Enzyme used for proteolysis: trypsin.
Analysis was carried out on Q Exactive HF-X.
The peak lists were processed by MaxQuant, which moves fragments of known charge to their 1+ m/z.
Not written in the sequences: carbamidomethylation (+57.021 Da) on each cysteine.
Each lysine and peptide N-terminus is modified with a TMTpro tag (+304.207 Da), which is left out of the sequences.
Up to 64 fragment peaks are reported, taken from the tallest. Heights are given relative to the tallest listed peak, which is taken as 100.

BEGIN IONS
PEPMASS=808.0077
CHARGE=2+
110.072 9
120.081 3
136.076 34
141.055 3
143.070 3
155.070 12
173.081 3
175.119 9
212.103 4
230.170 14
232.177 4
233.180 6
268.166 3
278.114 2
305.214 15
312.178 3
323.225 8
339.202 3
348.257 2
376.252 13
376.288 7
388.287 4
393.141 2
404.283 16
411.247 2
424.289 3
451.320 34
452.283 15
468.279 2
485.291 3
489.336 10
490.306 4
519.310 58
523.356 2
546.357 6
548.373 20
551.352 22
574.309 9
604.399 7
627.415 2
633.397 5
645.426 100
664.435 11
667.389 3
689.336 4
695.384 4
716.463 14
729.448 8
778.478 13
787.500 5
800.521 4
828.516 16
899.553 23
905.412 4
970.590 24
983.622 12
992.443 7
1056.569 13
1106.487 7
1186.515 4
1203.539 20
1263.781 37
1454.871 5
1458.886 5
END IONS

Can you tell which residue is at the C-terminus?
Lysine, i.e. K.

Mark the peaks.
451.320: y_1 +K, 548.373: y_2 +P, 645.426: y_3 +P, 716.463: y_4 +A, 787.500: y_5 +A, 983.622: y_7 +PV, 404.283: b_1 +V, 519.310: b_2 +D, 729.448: b_4 +LP, 828.516: b_5 +V, 899.553: b_6 +A, 970.590: b_7 +A, 627.415: y_3-H2O, 376.288: a_1, 604.399: a_3, 800.521: a_5, 268.166: int. PVA, 339.202: int. PVAA, 305.214: intact tag

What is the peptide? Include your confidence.
VDLPVAAPPK (confident)

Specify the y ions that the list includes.
y1, y2, y3, y4, y5 and y7.